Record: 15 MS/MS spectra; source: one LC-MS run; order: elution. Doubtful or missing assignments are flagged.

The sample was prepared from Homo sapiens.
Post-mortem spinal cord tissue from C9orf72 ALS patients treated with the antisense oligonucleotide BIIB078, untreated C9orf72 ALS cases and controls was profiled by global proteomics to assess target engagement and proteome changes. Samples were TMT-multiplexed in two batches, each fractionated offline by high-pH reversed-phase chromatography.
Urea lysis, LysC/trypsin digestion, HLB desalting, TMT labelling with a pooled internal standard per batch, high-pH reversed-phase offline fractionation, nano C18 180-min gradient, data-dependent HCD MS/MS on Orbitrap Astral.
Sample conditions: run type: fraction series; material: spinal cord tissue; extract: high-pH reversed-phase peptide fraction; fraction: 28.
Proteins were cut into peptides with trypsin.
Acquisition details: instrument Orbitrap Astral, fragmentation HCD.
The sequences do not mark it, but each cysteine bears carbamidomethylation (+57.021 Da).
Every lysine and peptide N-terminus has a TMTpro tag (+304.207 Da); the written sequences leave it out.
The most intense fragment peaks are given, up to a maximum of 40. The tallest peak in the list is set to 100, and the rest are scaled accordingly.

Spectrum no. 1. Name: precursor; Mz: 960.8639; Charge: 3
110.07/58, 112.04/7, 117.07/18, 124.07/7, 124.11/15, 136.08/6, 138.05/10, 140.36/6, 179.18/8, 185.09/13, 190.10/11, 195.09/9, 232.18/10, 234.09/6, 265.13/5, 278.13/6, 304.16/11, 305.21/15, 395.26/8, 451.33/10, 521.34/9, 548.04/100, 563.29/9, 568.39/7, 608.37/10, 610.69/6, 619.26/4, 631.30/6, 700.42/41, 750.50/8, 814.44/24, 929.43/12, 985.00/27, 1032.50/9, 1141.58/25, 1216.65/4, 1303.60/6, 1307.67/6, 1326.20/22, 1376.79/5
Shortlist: no reliable match
Measured neutral mass: 2879.570 Da

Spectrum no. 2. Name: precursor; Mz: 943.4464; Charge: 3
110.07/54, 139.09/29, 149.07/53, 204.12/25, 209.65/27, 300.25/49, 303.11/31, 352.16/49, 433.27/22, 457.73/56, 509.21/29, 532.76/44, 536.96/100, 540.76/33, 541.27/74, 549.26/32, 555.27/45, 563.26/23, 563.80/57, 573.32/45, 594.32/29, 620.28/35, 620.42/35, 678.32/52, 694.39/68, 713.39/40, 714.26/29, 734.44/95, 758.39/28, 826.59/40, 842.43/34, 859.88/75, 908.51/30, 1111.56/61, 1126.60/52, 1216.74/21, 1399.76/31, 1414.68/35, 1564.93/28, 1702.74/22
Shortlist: {"MHSMNGFMYGNQPGLTM[Oxidation]CK": "60%"}
Measured neutral mass: 2827.317 Da
Assignments: y3-CH4SO at 694.39, y7++ at 563.80, immonium H at 110.07, y7 at 1126.60, b7++ at 555.27, b2 at 573.32, precursor++ at 1414.68, y2-NH3 at 594.32, y3 at 758.39, b12 at 1702.74

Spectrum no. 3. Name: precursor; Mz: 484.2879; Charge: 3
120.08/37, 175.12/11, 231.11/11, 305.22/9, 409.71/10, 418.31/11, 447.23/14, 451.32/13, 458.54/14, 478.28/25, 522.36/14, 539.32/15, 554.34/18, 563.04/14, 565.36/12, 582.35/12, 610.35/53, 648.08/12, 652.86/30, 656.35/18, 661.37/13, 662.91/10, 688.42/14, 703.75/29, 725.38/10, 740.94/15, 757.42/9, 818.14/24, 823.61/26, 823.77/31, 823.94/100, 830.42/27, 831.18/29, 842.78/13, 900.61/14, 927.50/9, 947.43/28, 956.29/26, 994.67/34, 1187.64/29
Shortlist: {"SFAFTAAK": "75%"}
Measured neutral mass: 1449.842 Da
Assignments: b3 at 610.35, immonium F at 120.08, precursor-H2O+++ at 478.28, b2 at 539.32, y2 at 522.36, y1 at 451.32, a3 at 582.35, b4 at 757.42

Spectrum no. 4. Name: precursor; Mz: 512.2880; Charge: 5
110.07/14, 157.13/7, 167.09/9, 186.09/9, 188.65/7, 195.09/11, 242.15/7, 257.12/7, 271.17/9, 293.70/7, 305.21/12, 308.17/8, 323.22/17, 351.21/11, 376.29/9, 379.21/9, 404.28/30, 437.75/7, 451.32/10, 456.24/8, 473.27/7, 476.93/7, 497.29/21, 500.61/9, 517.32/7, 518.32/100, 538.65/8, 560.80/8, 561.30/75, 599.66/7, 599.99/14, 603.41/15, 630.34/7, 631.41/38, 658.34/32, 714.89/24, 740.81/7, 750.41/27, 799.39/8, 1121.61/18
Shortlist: unassigned
Measured neutral mass: 2556.404 Da

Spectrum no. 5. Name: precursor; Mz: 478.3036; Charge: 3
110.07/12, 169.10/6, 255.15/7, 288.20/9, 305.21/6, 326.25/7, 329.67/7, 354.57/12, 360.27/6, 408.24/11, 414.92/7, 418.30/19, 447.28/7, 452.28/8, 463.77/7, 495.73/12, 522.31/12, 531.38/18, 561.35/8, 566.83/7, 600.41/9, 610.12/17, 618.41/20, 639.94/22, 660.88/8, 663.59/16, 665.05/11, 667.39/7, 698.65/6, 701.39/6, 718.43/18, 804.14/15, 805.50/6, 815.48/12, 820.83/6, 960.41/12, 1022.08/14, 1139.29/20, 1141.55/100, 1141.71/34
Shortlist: {"LISPPVHLPR": "75%"}
Measured neutral mass: 1431.889 Da
Assignments: b3 at 618.41, b1 at 418.30, b2 at 531.38, y6 at 718.43, y4 at 522.31, immonium H at 110.07, y7 at 815.48, y7++ at 408.24, b3-H2O at 600.41, y2-NH3 at 255.15, intact tag at 305.21

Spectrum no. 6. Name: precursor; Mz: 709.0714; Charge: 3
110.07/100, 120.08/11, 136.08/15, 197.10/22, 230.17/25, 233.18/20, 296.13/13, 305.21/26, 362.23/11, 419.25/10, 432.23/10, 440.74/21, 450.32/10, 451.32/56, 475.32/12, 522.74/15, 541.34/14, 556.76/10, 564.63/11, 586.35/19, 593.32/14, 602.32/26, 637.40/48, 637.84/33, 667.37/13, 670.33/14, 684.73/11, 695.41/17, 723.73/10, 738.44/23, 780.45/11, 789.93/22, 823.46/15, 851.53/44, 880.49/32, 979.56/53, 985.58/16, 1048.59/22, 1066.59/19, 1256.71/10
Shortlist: unidentified
Measured neutral mass: 2124.192 Da

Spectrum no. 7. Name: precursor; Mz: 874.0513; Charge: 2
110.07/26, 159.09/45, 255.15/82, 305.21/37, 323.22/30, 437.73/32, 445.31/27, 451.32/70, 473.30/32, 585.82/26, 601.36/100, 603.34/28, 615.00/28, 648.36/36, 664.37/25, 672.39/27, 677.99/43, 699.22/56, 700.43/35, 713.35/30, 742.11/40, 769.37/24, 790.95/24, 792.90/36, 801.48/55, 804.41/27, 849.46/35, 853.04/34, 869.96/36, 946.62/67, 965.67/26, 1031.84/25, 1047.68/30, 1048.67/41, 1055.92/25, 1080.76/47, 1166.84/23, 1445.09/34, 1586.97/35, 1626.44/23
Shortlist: unidentified
Measured neutral mass: 1746.088 Da

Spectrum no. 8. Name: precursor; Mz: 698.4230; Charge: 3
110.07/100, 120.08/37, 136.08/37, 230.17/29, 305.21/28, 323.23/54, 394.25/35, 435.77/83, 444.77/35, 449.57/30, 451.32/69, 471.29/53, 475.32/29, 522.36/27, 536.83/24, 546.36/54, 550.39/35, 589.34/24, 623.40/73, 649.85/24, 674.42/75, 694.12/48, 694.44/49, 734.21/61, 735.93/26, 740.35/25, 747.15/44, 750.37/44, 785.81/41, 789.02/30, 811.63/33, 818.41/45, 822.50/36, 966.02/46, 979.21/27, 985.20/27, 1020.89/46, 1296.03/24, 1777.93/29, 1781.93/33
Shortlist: {"IQQLTALGAAQATAK": "99%"}
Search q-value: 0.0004
Measured neutral mass: 2092.247 Da
Assignments: b3 at 674.42, y3 at 623.40, y1 at 451.32, b2 at 546.36, y4 at 694.44, y5 at 822.50, intact tag at 305.21, y2 at 522.36

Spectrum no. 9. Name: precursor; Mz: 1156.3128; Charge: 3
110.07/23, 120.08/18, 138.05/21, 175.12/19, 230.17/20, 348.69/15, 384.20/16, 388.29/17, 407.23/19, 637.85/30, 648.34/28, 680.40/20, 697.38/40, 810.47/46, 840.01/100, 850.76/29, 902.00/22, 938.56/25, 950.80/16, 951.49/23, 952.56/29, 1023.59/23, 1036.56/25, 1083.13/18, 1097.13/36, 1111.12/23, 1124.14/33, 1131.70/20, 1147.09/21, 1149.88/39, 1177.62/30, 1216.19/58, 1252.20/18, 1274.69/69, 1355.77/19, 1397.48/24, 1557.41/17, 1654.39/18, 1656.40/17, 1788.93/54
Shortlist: {"GSTFLPEPLKPQAAFPPQSSLPPPAQR": "90%"}
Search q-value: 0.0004
Measured neutral mass: 3465.917 Da
Assignments: b10++ at 840.01, y12 at 1274.69, y20++ at 1216.19, y17 at 1788.93, b5 at 810.47, b4 at 697.38, b15++ at 1097.13, y11 at 1177.62, y12++ at 637.85, b12++ at 952.56, y6-NH3 at 648.34, b7 at 1036.56, y18++ at 1111.12, b14++ at 1023.59, y1 at 175.12, immonium F at 120.08

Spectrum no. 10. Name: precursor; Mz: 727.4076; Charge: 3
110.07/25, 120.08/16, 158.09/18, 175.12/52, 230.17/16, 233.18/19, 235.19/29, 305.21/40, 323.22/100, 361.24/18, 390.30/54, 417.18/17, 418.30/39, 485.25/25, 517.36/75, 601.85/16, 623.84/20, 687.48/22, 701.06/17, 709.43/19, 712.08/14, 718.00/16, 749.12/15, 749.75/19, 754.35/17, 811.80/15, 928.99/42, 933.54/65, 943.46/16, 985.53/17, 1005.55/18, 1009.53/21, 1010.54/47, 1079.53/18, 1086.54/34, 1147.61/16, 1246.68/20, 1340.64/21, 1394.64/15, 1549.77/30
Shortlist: no peptide assigned
Measured neutral mass: 2179.201 Da

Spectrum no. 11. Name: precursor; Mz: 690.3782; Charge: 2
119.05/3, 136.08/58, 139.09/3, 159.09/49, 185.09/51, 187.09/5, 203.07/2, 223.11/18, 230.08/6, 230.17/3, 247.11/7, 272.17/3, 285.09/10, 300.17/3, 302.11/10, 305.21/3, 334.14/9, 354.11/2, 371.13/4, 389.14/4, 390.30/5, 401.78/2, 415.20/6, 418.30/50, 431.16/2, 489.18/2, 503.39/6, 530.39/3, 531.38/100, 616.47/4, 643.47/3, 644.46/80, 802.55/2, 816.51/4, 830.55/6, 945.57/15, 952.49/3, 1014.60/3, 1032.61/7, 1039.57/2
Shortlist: no confident match
Measured neutral mass: 1378.742 Da

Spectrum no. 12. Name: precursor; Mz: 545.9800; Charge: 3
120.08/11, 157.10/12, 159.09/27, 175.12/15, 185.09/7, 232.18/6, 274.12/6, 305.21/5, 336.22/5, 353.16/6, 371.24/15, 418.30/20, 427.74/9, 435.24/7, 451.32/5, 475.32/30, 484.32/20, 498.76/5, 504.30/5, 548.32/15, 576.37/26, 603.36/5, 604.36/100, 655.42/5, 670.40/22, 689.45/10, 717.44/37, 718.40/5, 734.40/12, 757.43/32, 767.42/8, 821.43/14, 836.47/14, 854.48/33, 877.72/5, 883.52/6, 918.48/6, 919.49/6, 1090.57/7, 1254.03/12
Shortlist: unidentified
Measured neutral mass: 1634.918 Da

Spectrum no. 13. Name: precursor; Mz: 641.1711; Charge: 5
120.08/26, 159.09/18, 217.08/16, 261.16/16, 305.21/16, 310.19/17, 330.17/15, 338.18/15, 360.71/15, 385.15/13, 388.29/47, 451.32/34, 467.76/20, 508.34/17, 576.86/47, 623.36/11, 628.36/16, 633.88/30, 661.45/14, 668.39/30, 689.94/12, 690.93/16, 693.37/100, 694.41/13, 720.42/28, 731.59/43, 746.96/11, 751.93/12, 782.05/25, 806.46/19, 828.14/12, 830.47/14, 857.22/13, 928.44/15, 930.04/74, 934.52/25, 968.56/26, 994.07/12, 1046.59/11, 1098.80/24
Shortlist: {"ETTGIQIWSEIFLINKPDGK": "99%"}
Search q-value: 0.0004
Measured neutral mass: 3200.819 Da
Assignments: b4 at 693.37, y5++ at 576.86, y1 at 451.32, y6++ at 633.88, y4 at 720.42, immonium F at 120.08, b6 at 934.52, b5 at 806.46, immonium W at 159.09, y2 at 508.34, intact tag at 305.21, SE internal at 217.08, y4++ at 360.71, y3 at 623.36, y8++ at 746.96

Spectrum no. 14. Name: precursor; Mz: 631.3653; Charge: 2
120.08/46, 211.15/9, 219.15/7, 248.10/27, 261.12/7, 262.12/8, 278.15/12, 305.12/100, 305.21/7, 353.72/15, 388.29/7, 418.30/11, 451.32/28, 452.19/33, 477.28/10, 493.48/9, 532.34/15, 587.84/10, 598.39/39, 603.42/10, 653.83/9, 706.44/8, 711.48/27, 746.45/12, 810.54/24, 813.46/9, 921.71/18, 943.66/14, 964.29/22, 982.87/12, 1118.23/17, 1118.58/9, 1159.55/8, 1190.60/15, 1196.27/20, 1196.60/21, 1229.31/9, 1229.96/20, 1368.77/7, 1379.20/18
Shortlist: unknown
Measured neutral mass: 1260.716 Da

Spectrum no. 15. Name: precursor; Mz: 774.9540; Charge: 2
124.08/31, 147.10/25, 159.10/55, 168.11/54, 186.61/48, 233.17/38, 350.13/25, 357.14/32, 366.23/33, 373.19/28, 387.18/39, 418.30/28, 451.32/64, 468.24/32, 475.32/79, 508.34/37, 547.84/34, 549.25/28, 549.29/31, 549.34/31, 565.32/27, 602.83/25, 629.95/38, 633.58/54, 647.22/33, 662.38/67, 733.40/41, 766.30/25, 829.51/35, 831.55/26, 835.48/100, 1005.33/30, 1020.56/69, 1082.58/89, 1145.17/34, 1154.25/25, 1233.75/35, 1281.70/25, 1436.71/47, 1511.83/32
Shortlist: not identified
Measured neutral mass: 1547.893 Da